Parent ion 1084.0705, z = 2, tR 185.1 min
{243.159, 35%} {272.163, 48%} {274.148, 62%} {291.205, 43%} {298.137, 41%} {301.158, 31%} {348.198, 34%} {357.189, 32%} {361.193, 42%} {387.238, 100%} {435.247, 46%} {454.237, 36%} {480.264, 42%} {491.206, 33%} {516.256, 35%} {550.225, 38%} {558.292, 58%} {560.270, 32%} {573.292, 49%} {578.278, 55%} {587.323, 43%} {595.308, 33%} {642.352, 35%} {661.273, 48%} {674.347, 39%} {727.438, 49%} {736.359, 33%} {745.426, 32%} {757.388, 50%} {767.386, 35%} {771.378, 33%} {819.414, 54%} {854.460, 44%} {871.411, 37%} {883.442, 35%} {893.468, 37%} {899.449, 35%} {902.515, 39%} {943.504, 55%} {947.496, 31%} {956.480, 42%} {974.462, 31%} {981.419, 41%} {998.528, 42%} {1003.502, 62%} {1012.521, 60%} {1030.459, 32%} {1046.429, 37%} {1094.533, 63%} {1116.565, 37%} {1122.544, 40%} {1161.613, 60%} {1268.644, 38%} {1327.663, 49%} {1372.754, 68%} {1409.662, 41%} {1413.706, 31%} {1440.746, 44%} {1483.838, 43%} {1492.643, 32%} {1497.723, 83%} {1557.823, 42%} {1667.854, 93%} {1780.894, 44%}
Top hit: [iTRAQ4plex]-EIIGLGLEDALAALAPDADR [90%]
Mods: an iTRAQ 4-plex tag on the N-terminus
Chemical formula: C92[13C]3H159N24[15N]O32
Mass error: -18.0 ppm
Intensity explained: 17%
Bonds covered: 7 of 19
Source protein: HAD family hydrolase (DN052_14735, A0A2W1KKB5)
Protein positions: 49-68
Measured neutral mass: 2166.126 Da
Assigned peaks: 274.148 b1 | 387.238 b2 | 727.438 b6 | 757.388 y7 | 899.449 y9 | 1327.663 y13 | 1440.746 y14 | 1667.854 y17

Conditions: organism=Acidithiobacillus ferrooxidans ATCC 53993. Conditions of this sample: strain: ATCC 53993; material: cells; itraq mix: control (114), adapted to 100 mM CdSO4 (115), 60 min shock in 75 mM CdSO4 (116). The protease here was trypsin. Recorded on TripleTOF 5600.